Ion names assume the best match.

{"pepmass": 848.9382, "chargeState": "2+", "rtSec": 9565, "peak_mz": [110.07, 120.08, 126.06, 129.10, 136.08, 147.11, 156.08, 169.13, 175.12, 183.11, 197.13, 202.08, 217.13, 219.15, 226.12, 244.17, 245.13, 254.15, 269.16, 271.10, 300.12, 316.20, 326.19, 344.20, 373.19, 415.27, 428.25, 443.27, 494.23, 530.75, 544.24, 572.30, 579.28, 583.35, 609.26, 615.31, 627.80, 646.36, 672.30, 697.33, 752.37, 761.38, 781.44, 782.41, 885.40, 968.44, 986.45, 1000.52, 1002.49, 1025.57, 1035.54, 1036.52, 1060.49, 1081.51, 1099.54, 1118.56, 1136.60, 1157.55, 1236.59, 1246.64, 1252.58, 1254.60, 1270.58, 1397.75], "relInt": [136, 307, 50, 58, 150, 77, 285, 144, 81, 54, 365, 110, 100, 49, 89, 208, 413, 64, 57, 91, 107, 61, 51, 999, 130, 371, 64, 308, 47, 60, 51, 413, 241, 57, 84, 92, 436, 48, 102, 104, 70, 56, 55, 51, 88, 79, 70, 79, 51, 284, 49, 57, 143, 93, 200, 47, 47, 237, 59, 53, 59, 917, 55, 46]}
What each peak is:
y1	147.11
y2	244.17
y5	583.35
y7	781.44
y9	1025.57
y12	1397.75
b3	300.12
b5	544.24
b6	672.30
y1-18	129.10
y10-17	1136.60
Imm-F	120.08
Putative peptide: PSDPFQPFPTPEIPK (0.75)
Observed mass: 1695.862 Da

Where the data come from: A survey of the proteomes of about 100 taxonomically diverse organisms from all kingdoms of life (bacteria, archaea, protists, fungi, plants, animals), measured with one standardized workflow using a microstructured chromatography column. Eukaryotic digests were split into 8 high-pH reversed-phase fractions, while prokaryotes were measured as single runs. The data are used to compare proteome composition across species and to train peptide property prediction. Experimental condition: organism: Gallus gallus; fraction: high-pH fraction 7. Proteolytic enzyme: trypsin. Instrument: Q Exactive (fragmentation by HCD).